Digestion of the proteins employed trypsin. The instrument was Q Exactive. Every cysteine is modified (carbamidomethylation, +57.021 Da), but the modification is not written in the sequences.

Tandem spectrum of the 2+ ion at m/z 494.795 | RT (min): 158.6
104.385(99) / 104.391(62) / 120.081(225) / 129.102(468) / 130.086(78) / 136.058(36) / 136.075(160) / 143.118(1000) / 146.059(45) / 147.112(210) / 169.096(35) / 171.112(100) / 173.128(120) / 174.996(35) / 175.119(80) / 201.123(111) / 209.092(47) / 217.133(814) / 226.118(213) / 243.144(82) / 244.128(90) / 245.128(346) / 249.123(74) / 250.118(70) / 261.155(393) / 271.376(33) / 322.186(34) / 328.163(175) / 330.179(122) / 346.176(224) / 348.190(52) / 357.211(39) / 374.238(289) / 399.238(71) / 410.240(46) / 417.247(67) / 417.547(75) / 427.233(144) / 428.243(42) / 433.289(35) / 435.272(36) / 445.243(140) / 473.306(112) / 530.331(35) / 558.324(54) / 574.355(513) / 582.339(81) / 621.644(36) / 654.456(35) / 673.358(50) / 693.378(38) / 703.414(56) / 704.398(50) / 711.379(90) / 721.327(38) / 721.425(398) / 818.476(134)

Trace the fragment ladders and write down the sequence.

A neutral mass of 987.575 Da follows from the precursor at m/z 494.795 with charge 2+.

y ladder, read from the C-terminal end, beginning with water plus a proton (19.018):
y1 147.112: +128.094 = K
y2 261.155: +114.043 = N
y3 374.238: +113.083 = L/I
y4 473.306: +99.068 = V
y5 574.355: +101.049 = T
y6 721.425: +147.070 = F
y7 818.476: +97.051 = P
From the final y ion to the whole peptide (MH+): 170.11 = possibly A + V, or G + L/I

Together the steps give <gap 170.11>PFTVLNK, with each open stretch written as its mass. Each L may be isoleucine.

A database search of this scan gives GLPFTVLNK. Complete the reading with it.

- GL: calculated 170.106, observed 170.11
Its calculated mass is 987.575 Da, and the precursor gives 987.575.

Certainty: almost certain, 99%
Peak identities:
120.081  imm F
129.102  y1-H2O
130.086  y1-NH3
143.118  a2
147.112  y1
171.112  b2
173.128  internal TV-CO
201.123  internal TV
217.133  internal PF-CO
243.144  y2-H2O
244.128  y2-NH3
245.128  internal PF
249.123  internal FT
261.155  y2
328.163  internal PFT-H2O
330.179  internal FTV-H2O
346.176  internal PFT
348.190  internal FTV
357.211  y3-NH3
374.238  y3
445.243  internal PFTV
473.306  y4
558.324  internal PFTVL
574.355  y5
703.414  y6-H2O
704.398  y6-NH3
721.425  y6
818.476  y7